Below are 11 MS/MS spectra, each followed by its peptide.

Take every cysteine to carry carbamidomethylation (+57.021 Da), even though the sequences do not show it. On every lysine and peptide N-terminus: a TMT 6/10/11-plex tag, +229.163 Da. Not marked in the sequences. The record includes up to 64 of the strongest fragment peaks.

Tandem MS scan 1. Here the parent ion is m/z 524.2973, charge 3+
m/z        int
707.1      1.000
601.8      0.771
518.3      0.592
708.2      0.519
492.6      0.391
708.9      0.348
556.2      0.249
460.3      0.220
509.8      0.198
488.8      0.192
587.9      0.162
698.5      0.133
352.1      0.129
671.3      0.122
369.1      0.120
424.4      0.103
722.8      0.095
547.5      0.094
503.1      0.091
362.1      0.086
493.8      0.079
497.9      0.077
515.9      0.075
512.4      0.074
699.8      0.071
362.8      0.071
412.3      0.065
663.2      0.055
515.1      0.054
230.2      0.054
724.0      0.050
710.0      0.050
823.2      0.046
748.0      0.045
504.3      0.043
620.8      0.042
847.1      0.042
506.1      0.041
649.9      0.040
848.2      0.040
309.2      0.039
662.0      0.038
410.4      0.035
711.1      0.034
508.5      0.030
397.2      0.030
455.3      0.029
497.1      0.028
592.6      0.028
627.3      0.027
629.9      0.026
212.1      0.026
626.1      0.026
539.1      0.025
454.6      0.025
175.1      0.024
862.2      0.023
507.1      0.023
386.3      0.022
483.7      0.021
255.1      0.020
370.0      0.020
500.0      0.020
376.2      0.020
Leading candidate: TEQCPKPPR
Match probability: 99%
Matched peaks:
- 175.1: y_1
- 352.1: y_3-NH3
- 369.1: y_3
- 370.0: y_3 M+1
- 412.3: y_5(2+)
- 460.3: b_2
- 492.6: y_6(2+)
- 518.3: parent-H2O(3+)
- 556.2: y_7(2+)
- 601.8: b_6(2+)
- 620.8: y_8(2+)

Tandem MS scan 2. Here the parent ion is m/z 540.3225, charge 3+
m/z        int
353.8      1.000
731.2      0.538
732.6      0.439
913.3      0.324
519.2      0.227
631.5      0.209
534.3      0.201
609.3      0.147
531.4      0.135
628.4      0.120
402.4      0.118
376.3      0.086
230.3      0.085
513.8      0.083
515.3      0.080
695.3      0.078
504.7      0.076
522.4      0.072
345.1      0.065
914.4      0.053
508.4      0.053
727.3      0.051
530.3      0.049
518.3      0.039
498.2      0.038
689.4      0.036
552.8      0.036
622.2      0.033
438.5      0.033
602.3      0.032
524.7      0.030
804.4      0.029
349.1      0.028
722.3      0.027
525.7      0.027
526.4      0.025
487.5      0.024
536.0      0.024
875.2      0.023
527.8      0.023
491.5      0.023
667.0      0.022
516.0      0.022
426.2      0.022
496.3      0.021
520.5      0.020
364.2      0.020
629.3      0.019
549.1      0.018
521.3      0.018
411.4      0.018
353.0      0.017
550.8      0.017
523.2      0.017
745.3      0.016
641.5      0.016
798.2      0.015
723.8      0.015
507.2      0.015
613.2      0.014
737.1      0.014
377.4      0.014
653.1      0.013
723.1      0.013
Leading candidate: GDLIVADSSRK
Match probability: 99%
Matched peaks:
- 353.8: y_4(2+)
- 376.3: y_1
- 377.4: y_1 M+1
- 402.4: y_5-H2O(2+) or b_2
- 496.3: y_7(2+)
- 515.3: b_3
- 534.3: parent-H2O(3+)
- 552.8: y_8(2+)
- 609.3: y_9(2+)
- 628.4: b_4
- 629.3: b_4 M+1
- 667.0: y_10(2+)
- 689.4: y_4-NH3
- 913.3: b_7
- 914.4: b_7 M+1

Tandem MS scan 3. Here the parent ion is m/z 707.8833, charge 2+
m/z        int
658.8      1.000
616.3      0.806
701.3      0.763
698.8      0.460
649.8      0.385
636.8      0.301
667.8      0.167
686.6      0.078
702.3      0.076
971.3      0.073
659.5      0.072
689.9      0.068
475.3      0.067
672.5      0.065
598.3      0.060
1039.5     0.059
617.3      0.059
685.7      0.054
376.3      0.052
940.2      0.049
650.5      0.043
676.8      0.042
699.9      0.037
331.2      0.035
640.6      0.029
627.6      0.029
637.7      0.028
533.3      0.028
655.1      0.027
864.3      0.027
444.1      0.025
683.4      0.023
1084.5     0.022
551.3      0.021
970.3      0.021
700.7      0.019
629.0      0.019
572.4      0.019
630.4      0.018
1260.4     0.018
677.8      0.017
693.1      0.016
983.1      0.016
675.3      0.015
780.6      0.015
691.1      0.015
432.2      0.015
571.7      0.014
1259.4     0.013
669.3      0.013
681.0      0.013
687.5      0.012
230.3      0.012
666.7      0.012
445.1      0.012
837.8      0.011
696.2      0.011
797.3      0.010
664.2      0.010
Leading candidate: TTTT[Phospho]PEVK
Match probability: 98%
Matched peaks:
- 331.2: b_1
- 376.3: y_1
- 475.3: y_2
- 533.3: b_3
- 616.3: b_4-H3PO4
- 617.3: b_4-H3PO4 M+1
- 658.8: parent-H3PO4(2+)
- 683.4: y_4-H2O
- 698.8: parent-H2O(2+)
- 701.3: y_4
- 702.3: y_4 M+1
- 1039.5: b_7
- 1084.5: y_7

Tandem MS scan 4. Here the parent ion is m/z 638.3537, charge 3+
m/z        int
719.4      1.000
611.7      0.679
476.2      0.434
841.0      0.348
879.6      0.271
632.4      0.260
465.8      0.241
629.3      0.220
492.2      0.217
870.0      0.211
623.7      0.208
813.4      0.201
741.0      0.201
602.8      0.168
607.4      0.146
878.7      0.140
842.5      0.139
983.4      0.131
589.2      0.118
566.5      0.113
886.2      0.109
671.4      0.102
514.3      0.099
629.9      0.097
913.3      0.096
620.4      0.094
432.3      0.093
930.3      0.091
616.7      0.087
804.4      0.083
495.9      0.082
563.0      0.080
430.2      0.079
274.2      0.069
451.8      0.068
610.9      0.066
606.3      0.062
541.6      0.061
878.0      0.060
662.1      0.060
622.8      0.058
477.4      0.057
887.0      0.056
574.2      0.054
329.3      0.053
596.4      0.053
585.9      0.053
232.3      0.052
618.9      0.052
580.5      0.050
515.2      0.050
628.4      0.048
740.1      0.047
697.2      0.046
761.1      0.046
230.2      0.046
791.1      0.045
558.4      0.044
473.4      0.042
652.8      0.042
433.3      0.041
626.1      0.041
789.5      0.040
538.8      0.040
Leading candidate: TARPFGAPPPTDSTLR
Match probability: 99%
Matched peaks:
- 430.2: b_6(2+)
- 465.8: b_7(2+)
- 476.2: y_4
- 477.4: y_4 M+1
- 492.2: y_9(2+)
- 514.3: b_8(2+)
- 558.4: b_3
- 563.0: b_9(2+)
- 574.2: y_5-NH3
- 611.7: b_10(2+)
- 629.9: y_12(2+)
- 632.4: parent-H2O(3+)
- 719.4: b_12(2+)
- 789.5: y_7
- 804.4: b_14-H2O(2+)
- 813.4: b_14(2+)
- 842.5: b_6-NH3
- 870.0: b_15(2+)
- 886.2: y_8
- 887.0: y_8 M+1
- 930.3: b_7
- 983.4: y_9

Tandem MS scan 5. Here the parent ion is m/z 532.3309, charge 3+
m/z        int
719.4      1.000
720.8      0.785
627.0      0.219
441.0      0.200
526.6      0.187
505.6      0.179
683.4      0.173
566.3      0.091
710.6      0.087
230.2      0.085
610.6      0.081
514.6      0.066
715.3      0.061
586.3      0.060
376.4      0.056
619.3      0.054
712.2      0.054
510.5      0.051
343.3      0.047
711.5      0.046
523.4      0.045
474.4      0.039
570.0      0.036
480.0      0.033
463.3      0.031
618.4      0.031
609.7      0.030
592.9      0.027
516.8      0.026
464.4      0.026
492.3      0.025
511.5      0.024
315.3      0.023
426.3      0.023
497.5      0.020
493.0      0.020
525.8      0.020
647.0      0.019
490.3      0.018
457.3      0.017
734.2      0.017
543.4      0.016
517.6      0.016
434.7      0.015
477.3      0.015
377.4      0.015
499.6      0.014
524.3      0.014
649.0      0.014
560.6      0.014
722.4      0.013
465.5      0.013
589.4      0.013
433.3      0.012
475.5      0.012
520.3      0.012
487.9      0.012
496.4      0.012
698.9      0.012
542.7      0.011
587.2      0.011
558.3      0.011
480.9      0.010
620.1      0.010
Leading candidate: INEEFKK
Match probability: 99%
Matched peaks:
- 315.3: a_1
- 343.3: b_1
- 376.4: y_1
- 377.4: y_1 M+1
- 441.0: y_3(2+)
- 505.6: y_4(2+)
- 526.6: parent-H2O(3+)
- 570.0: y_5(2+)
- 586.3: b_3
- 587.2: b_3 M+1
- 610.6: b_6(2+)
- 627.0: y_6(2+)
- 715.3: b_4

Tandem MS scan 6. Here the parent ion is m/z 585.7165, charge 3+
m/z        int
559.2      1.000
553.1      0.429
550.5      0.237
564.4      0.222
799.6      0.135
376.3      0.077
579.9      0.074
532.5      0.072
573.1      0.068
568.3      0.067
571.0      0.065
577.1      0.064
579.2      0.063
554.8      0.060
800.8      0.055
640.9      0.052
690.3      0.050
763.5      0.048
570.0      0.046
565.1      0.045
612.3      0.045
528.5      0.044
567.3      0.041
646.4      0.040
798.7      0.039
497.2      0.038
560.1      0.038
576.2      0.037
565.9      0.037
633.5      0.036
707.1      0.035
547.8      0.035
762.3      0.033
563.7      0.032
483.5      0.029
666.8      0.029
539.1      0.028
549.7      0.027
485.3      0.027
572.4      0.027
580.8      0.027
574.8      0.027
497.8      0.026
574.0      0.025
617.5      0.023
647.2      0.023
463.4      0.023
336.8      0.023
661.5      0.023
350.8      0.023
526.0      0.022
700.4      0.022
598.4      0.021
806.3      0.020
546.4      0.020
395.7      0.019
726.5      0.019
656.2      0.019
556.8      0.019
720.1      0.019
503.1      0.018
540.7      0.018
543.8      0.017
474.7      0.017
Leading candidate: LKPPVTEGVK
Match probability: 90%
Matched peaks:
- 376.3: y_1
- 661.5: y_4

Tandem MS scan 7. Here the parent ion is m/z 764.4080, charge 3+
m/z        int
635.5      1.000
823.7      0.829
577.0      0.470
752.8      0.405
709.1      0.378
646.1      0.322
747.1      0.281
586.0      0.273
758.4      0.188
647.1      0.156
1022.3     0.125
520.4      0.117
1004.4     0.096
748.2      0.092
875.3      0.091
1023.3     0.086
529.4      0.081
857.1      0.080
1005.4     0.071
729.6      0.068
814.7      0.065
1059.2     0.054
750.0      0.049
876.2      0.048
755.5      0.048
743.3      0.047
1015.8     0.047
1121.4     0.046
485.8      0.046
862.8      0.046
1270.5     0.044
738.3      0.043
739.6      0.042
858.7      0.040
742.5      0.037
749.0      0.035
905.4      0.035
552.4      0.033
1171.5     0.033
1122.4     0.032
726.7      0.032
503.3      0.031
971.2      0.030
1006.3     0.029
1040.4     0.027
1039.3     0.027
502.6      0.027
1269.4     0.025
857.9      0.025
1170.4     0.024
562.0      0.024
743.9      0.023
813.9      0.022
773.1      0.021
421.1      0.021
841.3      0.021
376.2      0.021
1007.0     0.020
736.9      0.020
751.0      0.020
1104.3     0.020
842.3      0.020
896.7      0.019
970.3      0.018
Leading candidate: EQQLLESLVFQTPTDASR
Match probability: 90%
Matched peaks:
- 529.4: b_7(2+)
- 586.0: b_8(2+)
- 635.5: b_9(2+)
- 646.1: y_6
- 647.1: y_6 M+1
- 709.1: b_10(2+)
- 747.1: y_7
- 748.2: y_7 M+1
- 758.4: parent-H2O(3+)
- 823.7: b_12(2+)
- 841.3: b_5
- 875.3: y_8
- 876.2: y_8 M+1
- 970.3: b_6
- 1004.4: y_9-H2O
- 1005.4: y_9-H2O M+1
- 1022.3: y_9
- 1023.3: y_9 M+1
- 1040.4: b_7-NH3
- 1121.4: y_10
- 1122.4: y_10 M+1
- 1170.4: b_8

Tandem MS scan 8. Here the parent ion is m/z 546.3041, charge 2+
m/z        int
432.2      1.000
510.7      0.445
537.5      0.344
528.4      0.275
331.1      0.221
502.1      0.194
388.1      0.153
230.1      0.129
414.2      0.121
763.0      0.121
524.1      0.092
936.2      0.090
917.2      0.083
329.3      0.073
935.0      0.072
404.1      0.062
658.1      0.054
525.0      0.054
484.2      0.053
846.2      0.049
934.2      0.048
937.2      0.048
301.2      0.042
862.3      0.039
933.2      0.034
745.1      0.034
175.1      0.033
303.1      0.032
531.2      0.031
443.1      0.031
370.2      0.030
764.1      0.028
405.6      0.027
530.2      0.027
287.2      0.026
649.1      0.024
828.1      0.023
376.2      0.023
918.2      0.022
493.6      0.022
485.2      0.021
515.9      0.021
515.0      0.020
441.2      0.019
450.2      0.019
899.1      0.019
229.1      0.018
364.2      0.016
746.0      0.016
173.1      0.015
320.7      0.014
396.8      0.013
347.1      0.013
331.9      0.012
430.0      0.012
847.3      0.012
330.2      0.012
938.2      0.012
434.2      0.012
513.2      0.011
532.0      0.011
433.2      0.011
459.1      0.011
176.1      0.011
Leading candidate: VNSQSTAR
Match probability: 99%
Matched peaks:
- 443.1: b_2
- 502.1: a_3
- 530.2: b_3
- 537.5: parent-H2O(2+)
- 649.1: y_6
- 658.1: b_4
- 763.0: y_7
- 764.1: y_7 M+1
- 828.1: b_6-H2O
- 846.2: b_6
- 847.3: b_6 M+1
- 917.2: b_7
- 918.2: b_7 M+1

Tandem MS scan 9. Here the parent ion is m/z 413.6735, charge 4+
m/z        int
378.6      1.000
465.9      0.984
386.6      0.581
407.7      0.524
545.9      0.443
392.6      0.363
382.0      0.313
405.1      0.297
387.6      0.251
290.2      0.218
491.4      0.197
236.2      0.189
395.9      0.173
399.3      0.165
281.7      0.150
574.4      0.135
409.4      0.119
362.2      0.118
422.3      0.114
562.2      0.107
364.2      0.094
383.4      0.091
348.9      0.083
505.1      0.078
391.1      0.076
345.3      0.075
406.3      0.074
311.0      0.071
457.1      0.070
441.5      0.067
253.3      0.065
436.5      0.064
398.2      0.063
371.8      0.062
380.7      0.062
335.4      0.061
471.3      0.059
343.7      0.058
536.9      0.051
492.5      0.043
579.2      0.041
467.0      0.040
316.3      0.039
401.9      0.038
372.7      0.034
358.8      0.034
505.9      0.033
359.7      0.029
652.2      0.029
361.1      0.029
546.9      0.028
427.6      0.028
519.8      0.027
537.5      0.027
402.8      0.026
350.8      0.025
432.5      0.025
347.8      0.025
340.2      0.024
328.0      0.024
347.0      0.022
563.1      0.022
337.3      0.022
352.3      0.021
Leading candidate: DCGCSFHSHCR
Match probability: 98%
Matched peaks:
- 345.3: b_1
- 348.9: y_5(2+)
- 364.2: y_8(3+)
- 383.4: y_9(3+)
- 405.1: b_5(2+)
- 409.4: parent-H2O(4+)
- 422.3: y_6(2+)
- 465.9: y_7(2+)
- 505.1: b_2
- 545.9: y_8(2+)
- 562.2: b_3
- 563.1: b_3 M+1
- 574.4: y_9(2+)

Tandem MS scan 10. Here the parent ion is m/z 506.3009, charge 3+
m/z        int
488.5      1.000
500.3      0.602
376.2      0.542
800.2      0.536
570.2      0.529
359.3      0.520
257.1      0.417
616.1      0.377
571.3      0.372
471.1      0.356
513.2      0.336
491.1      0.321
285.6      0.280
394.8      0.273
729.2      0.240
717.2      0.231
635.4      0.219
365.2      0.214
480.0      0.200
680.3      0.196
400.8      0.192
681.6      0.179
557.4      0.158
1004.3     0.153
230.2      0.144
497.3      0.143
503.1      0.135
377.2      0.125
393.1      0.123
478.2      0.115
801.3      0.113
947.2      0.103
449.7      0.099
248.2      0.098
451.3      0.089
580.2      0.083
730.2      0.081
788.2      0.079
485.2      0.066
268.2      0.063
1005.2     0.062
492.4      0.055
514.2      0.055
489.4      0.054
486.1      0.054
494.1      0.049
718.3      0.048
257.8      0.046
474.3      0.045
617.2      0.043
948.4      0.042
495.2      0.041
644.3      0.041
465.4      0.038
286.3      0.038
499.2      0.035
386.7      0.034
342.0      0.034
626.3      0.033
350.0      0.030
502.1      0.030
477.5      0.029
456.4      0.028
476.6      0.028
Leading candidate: ASDILAFGHK
Match probability: 99%
Matched peaks:
- 257.1: y_2(2+)
- 285.6: y_3(2+)
- 359.3: y_4(2+)
- 365.2: b_5(2+)
- 376.2: y_1
- 377.2: y_1 M+1
- 394.8: y_5(2+)
- 400.8: b_6(2+)
- 451.3: y_6(2+)
- 474.3: b_7(2+)
- 485.2: b_3-H2O
- 500.3: parent-H2O(3+)
- 503.1: b_3
- 513.2: y_2
- 514.2: y_2 M+1
- 570.2: y_3
- 616.1: b_4
- 617.2: b_4 M+1
- 717.2: y_4
- 718.3: y_4 M+1
- 729.2: b_5
- 730.2: b_5 M+1
- 788.2: y_5
- 800.2: b_6
- 801.3: b_6 M+1
- 947.2: b_7
- 948.4: b_7 M+1
- 1004.3: b_8
- 1005.2: b_8 M+1

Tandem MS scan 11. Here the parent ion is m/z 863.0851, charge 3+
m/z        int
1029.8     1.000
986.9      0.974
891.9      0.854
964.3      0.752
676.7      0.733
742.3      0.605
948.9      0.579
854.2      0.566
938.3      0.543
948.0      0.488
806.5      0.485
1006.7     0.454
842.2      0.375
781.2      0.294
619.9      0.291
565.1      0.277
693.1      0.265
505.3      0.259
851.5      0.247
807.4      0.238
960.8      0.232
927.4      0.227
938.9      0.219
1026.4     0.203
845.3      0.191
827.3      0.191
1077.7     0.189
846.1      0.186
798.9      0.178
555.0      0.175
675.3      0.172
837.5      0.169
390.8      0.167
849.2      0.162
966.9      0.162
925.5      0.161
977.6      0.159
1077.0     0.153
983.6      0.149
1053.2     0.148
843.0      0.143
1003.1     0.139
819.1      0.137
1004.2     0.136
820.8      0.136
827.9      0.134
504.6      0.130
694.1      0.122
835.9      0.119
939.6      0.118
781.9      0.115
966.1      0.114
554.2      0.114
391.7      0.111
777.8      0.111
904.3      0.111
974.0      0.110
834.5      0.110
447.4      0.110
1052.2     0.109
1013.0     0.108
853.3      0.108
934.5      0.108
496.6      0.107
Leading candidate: EDVVTACYALMELGIQECTR
Match probability: 90%
Matched peaks:
- 565.1: y_4
- 676.7: b_10(2+)
- 693.1: y_5
- 694.1: y_5 M+1
- 742.3: b_11(2+)
- 806.5: b_12(2+) or y_6
- 845.3: y_7-H2O
- 891.9: b_14(2+)
- 948.0: b_15(2+)

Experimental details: The specimen is from Mus musculus. The digesting enzyme was trypsin. Peptides were fragmented with CID. MS2 resolution: low (0.5 m/z tolerance).